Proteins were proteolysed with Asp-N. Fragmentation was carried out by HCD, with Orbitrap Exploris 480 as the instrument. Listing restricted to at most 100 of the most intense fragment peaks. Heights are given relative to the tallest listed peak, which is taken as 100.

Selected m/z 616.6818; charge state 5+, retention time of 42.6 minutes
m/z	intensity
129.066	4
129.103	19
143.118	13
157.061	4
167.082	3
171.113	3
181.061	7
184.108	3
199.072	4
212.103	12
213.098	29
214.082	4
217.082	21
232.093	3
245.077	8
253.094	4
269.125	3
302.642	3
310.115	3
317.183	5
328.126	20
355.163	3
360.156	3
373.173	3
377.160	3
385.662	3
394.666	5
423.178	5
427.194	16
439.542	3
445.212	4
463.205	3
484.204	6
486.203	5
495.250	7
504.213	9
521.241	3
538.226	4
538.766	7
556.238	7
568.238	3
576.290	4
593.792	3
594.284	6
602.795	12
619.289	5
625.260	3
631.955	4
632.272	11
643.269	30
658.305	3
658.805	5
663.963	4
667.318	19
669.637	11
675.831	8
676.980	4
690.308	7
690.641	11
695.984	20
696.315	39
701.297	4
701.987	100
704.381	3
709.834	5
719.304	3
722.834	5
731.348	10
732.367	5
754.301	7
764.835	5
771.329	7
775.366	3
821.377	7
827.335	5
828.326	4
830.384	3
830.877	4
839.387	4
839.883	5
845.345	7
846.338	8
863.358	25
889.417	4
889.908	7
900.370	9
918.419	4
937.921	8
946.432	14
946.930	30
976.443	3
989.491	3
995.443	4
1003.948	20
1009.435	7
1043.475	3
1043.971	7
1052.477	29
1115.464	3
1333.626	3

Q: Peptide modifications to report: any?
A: No.

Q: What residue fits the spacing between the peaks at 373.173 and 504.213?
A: The match is methionine (M): gap 131.040, residue mass 131.040.

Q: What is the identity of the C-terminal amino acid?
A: Glycine, i.e. G.

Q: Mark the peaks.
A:
- 213.098: y2+ +HG
- 328.126: y3+ +D
- 427.194: y4+ +V
- 556.238: y5+ +E
- 643.269: y6+ +S
- 771.329: y7+ +Q
- 900.370: y8+ +E
- 1115.464: y10+ +SQ
- 764.835: y13++ +RQE
- 821.377: y14++ +I
- 889.908: y15++ +H
- 918.419: y16++ +G
- 946.930: y17++ +G
- 1003.948: y18++ +N
- 669.637: y18+++
- 1052.477: y19++ +P
- 701.987: y19+++
- 245.077: b2+ +DE
- 373.173: b3+ +K
- 504.213: b4+ +M
- 632.272: b5+ +Q
- 719.304: b6+ +S
- 360.156: b6++
- 863.358: b8+ +SG
- 976.443: b9+ +I
- 310.115: y3-H2O+
- 538.226: y5-H2O+
- 625.260: y6-H2O+
- 754.301: y7-NH3+
- 377.160: y7-H2O++
- 937.921: y17-H2O++
- 995.443: y18-NH3++
- 1043.475: y19-H2O++
- 1043.971: y19-NH3++
- 355.163: b3-H2O+
- 486.203: b4-H2O+
- 701.297: b6-H2O+
- 394.666: b7-H2O++
- 845.345: b8-H2O+
- 846.338: b8-NH3+
- 423.178: b8-H2O++
- 217.082: a2+
- 143.118: int. GI-CO
- 171.113: int. GI
- 184.108: int. PN-CO
- 212.103: int. PN
- 214.082: int. SSG-H2O
- 232.093: int. SSG
- 253.094: int. DH
- 269.125: int. PNG
- 463.205: int. PNGGH
- 576.290: int. PNGGHI

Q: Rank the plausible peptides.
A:
1. DEKMQSSGIPNGGHIRQESQEQSEVDHG (0.99)

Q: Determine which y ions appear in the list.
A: y2, y3, y4, y5, y6, y7, y8, y10, y13, y14, y15, y16, y17, y18 and y19.

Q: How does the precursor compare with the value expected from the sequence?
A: We calculate m/z 616.6812, so the error is +0.9 ppm.

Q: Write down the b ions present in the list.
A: b2, b3, b4, b5, b6, b8 and b9.